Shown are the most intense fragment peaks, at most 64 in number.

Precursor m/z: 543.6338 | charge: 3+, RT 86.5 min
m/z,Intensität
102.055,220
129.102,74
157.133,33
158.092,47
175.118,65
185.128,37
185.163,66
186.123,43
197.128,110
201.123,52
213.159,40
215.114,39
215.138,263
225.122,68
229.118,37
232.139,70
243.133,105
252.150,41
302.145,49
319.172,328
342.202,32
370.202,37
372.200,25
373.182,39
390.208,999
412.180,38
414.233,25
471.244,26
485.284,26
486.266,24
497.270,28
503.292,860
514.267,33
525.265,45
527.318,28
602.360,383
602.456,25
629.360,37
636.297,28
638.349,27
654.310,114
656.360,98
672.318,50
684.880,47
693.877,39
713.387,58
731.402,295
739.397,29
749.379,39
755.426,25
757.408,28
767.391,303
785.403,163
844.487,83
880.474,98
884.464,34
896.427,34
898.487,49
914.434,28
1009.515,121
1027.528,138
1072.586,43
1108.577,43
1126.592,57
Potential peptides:
* ELEGKDILEVLASGR (0.65)
* ELEGKDILEVIASGR (0.30)
Observed mass: 1627.880 Da
What each peak is, taking the likeliest candidate: {"a1": 102.055, "LA-CO internal": 157.133, "y1-NH3": 158.092, "y1": 175.118, "LA internal": 185.128, "VL-CO internal": 185.163, "GK internal": 186.123, "DI-CO internal": 201.123, "VL internal": 213.159, "y2-NH3": 215.114, "a2": 215.138, "b2-H2O": 225.122, "DI internal": 229.118, "y2": 232.139, "b2": 243.133, "y5^2": 252.150, "y3-NH3": 302.145, "y3": 319.172, "DIL internal": 342.202, "y4-H2O": 372.200, "y4-NH3": 373.182, "y4": 390.208, "y8-NH3^2": 414.233, "DILE internal": 471.244, "y5-H2O": 485.284, "y5-NH3": 486.266, "y5": 503.292, "b9^2": 514.267, "y6": 602.360, "y12^2": 629.360, "b6-H2O": 654.310, "b6": 672.318, "y13-H2O^2": 684.880, "y13^2": 693.877, "y7-H2O": 713.387, "y7": 731.402, "a7": 757.408, "b7-H2O": 767.391, "b7": 785.403, "y8": 844.487, "b8-H2O": 880.474, "b8": 898.487, "b9-H2O": 1009.515, "b9": 1027.528, "b10-H2O": 1108.577, "b10": 1126.592}

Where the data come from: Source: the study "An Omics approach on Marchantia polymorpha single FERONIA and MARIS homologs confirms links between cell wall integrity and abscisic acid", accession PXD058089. The sample derives from Marchantia polymorpha. Experimental condition: run type: fraction series; material: thallus with rhizoids; pooled conditions: Tak-1, Tak-2, Mpfer-1, Mpmri-1; extract: strong cation exchange fractionation; fraction: SCX fraction 8. For digestion, trypsin was used. Spectra from Q Exactive Plus, fragmentation method HCD.